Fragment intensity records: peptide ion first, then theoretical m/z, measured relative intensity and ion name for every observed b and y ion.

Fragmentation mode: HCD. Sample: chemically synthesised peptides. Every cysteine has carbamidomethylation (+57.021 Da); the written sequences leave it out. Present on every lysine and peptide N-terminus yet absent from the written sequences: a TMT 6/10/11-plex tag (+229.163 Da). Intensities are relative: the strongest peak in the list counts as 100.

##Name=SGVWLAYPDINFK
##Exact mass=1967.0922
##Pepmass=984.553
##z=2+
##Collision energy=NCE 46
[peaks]
317.202, 25 (b(1))
374.224, 77 (b(2))
376.276, 24 (y(1))
473.292, 100 (b(3))
523.344, 16 (y(2))
637.387, 12 (y(3))
659.371, 68 (b(4))
750.471, 9 (y(4))
772.456, 33 (b(5))
843.493, 15 (b(6))
865.498, 1 (y(5))
962.551, 6 (y(6))
1006.556, 1 (b(7))
1125.614, 1 (y(7))

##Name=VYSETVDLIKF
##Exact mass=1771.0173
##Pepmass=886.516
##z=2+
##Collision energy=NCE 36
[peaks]
329.239, 70 (b(1))
492.302, 36 (b(2))
523.344, 67 (y(2))
579.334, 19 (b(3))
636.428, 28 (y(3))
708.377, 37 (b(4))
749.512, 54 (y(4))
803.976, 34 (b(10)²⁺)
809.424, 34 (b(5))
864.539, 31 (y(5))
908.493, 18 (b(6))
963.608, 12 (y(6))
1023.520, 100 (b(7))
1064.655, 14 (y(7))
1136.604, 42 (b(8))
1193.698, 7 (y(8))
1249.688, 27 (b(9))
1280.730, 17 (y(9))
1443.793, 28 (y(10))

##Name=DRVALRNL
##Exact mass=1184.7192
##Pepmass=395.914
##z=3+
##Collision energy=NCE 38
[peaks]
132.102, 17 (y(1))
246.145, 9 (y(2))
251.153, 100 (b(2)²⁺)
258.169, 5 (y(4)²⁺)
300.687, 11 (b(3)²⁺)
336.206, 69 (b(4)²⁺)
343.221, 13 (y(6)²⁺)
345.197, 90 (b(1))
392.748, 62 (b(5)²⁺)
402.246, 94 (y(3))
421.272, 32 (y(7)²⁺)
470.798, 17 (b(6)²⁺)
515.330, 61 (y(4))
586.367, 88 (y(5))
600.367, 4 (b(3))
671.404, 6 (b(4))
685.436, 28 (y(6))
784.488, 7 (b(5))

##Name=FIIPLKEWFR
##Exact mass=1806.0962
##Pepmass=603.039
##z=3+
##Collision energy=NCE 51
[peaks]
175.119, 44 (y(1))
322.187, 8 (y(2))
377.239, 100 (b(1))
490.323, 71 (b(2))
508.267, 18 (y(3))
585.904, 3 (b(6)²⁺)
602.856, 3 (y(7)²⁺)
603.407, 31 (b(3))
637.309, 6 (y(4))
650.426, 1 (b(7)²⁺)
813.544, 2 (b(5))
994.567, 1 (y(5))
1107.651, 1 (y(6))
1204.704, 10 (y(7))
1317.788, 1 (y(8))

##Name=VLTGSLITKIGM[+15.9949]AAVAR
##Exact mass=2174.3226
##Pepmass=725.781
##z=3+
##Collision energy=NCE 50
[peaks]
173.116, 2 (y(3)²⁺)
175.119, 95 (y(1))
246.156, 11 (y(2))
329.239, 100 (b(1))
345.224, 8 (y(3))
416.262, 16 (y(4))
442.323, 39 (b(2))
487.299, 30 (y(5))
543.370, 21 (b(3))
600.392, 31 (b(4))
686.452, 11 (b(9)²⁺)
687.424, 64 (b(5))
688.418, 16 (y(11)²⁺)
742.994, 5 (b(10)²⁺)
771.505, 7 (b(11)²⁺)
800.508, 40 (b(6))
913.592, 19 (b(7))
1014.640, 7 (b(8))

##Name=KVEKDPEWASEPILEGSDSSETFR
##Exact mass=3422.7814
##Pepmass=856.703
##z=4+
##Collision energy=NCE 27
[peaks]
175.119, 3 (y(1))
322.187, 2 (y(2))
423.235, 5 (y(3))
429.946, 21 (b(5)³⁺)
505.311, 2 (b(7)³⁺)
552.278, 3 (y(4))
557.736, 2 (y(10)²⁺)
567.338, 3 (b(8)³⁺)
591.017, 7 (b(9)³⁺)
614.278, 12 (y(11)²⁺)
620.027, 9 (b(10)³⁺)
639.310, 9 (y(5))
644.416, 29 (b(5)²⁺)
663.042, 98 (b(11)³⁺)
695.393, 72 (b(12)³⁺)
719.346, 41 (y(13)²⁺)
726.342, 12 (y(6))
733.087, 100 (b(13)³⁺)
757.463, 3 (b(7)²⁺)
770.782, 59 (b(14)³⁺)
813.796, 59 (b(15)³⁺)
832.803, 16 (b(16)³⁺)
841.369, 14 (y(7))
850.503, 9 (b(8)²⁺)
861.814, 7 (b(17)³⁺)
886.021, 9 (b(9)²⁺)
900.156, 7 (b(18)³⁺)
928.401, 16 (y(8))
985.422, 59 (y(9))
994.059, 78 (b(11)²⁺)
1042.585, 3 (b(12)²⁺)
1099.127, 36 (b(13)²⁺)
1114.465, 45 (y(10))
1155.669, 12 (b(14)²⁺)
1227.549, 26 (y(11))
1287.824, 2 (b(5))
1340.633, 5 (y(12))
1437.686, 14 (y(13))

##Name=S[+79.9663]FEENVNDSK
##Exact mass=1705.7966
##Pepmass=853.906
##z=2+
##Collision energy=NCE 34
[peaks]
376.276, 24 (y(1))
397.169, 16 (b(1))
463.308, 100 (y(2))
578.335, 15 (y(3))
673.280, 4 (b(3))
692.378, 28 (y(4))
791.446, 13 (y(5))
905.489, 11 (y(6))
916.365, 2 (b(5))
1034.532, 9 (y(7))
1163.574, 5 (y(8))
1310.643, 6 (y(9))

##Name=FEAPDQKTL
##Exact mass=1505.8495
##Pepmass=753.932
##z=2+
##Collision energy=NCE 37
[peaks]
377.239, 47 (b(1))
465.777, 2 (y(6)²⁺)
506.281, 100 (b(2))
577.318, 65 (b(3))
590.407, 19 (y(3))
637.861, 24 (b(7)²⁺)
674.371, 14 (b(4))
688.385, 18 (b(8)²⁺)
718.466, 74 (y(4))
789.398, 71 (b(5))
833.493, 8 (y(5))
917.457, 9 (b(6))
930.546, 67 (y(6))
1001.583, 27 (y(7))
1130.625, 15 (y(8))